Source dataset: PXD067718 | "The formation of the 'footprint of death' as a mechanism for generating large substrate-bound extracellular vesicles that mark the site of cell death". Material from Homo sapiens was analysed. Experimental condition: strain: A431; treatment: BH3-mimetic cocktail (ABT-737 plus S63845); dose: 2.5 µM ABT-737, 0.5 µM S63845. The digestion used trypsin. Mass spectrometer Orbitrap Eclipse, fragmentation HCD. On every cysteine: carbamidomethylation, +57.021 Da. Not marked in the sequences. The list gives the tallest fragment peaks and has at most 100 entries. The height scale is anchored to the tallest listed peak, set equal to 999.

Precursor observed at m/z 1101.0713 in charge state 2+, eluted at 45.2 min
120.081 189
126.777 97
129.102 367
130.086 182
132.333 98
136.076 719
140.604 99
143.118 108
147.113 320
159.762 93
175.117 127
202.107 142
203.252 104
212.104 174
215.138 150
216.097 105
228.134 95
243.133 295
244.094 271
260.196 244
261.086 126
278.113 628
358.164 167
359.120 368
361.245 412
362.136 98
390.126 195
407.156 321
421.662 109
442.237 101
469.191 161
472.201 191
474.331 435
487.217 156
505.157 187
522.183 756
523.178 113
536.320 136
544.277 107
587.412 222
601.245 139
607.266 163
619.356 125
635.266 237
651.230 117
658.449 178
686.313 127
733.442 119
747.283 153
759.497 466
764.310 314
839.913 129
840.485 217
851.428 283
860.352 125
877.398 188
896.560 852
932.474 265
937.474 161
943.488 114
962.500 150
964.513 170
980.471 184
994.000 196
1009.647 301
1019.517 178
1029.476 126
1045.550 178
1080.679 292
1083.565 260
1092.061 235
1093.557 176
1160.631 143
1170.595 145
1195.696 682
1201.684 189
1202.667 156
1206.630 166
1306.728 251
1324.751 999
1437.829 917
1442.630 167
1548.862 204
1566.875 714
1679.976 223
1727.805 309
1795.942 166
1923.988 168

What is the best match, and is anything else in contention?
YNEDLELEDAIHTAILTLK
Probability: 99%
Other contenders: none found

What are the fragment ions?
129.10: y1-H2O+; 130.09: y1-NH3+; 136.08: Y immonium; 147.11: y1+; 215.14: int LT; 216.10: int NE-CO; 243.13: int LE; 244.09: int NE; 260.20: y2+; 261.09: b2-NH3+; 278.11: b2+; 358.16: int EDL; 359.12: int NED; 361.25: y3+; 390.13: b3-NH3+; 407.16: b3+; 472.20: int NEDL; 474.33: y4+; 505.16: b4-NH3+; 522.18: b4+; 587.41: y5+; 635.27: b5+; 658.45: y6+; 747.28: b6-NH3+; 759.50: y7+; 764.31: b6+; 840.49: y15++; 877.40: b7+; 896.56: y8+; 1009.65: y9+; 1080.68: y10+; 1092.06: precursor-H2O++; 1195.70: y11+; 1306.73: y12-H2O+; 1324.75: y12+; 1437.83: y13+; 1442.63: b12+; 1548.86: y14-H2O+; 1566.88: y14+; 1727.81: b15+

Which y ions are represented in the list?
y1, y2, y3, y4, y5, y6, y7, y8, y9, y10, y11, y12, y13, y14 and y15.

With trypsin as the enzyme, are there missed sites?
Missed sites: 0.

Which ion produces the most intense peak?
mz=1324.751; ion=y12+; description=the last 12 residues (EDAIHTAILTLK), charge 1+

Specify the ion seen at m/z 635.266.
mz=635.266; ion=b5+; description=the first 5 residues (YNEDL), charge 1+